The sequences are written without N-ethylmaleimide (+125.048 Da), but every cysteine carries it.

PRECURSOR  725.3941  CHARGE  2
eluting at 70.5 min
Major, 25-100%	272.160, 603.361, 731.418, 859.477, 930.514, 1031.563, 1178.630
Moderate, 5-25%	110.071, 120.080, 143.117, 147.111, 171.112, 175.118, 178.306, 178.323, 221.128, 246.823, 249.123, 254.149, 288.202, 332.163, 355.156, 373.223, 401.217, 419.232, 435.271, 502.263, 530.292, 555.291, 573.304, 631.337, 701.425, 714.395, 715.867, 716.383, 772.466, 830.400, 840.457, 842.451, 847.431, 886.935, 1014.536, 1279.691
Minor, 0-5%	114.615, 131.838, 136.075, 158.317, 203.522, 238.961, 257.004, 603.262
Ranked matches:
1. GLTFTAQQPAFLR | 99%
Mods: none
Formula: C67H104N18O18
Bonds covered: 10 of 12
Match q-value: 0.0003
Stretches of unproven order: G1-L2, P9-A10
Identified fragments: 175.118 y1, 288.202 y2, 435.271 y3, 603.361 y5, 731.418 y6, 859.477 y7, 930.514 y8, 1031.563 y9, 1178.630 y10, 171.112 b2, 272.160 b3, 419.232 b4, 847.431 b8, 714.395 y6-NH3, 842.451 y7-NH3, 1014.536 y9-NH3, 631.337 y11-H2O++, 254.149 b3-H2O, 401.217 b4-H2O, 502.263 b5-H2O, 573.304 b6-H2O, 830.400 b8-NH3, 143.117 a2, 716.383 precursor-H2O++, 221.128 int. TF-CO, 249.123 int. TF, 120.080 imm(F)

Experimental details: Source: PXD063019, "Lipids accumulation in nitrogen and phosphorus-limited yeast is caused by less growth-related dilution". The study's record names Yarrowia lipolytica and Rhodotorula toruloides. The study tests whether lipid accumulation in nitrogen- or phosphorus-limited oleaginous yeasts comes from higher lipid biosynthetic flux or from less dilution by growth, using 13C-glucose tracing and quantitative proteomics in Rhodotorula toruloides and Yarrowia lipolytica. These runs are label-free, absolute-quantification proteomics of R. toruloides lysate spiked with the UPS2 standard and fractionated by reverse-phase HPLC. Sample details: strain: IFO0880; material: cells; method: label-free data-dependent acquisition, Orbitrap Fusion Lumos. Enzyme: trypsin. The peptide ions were fragmented by HCD.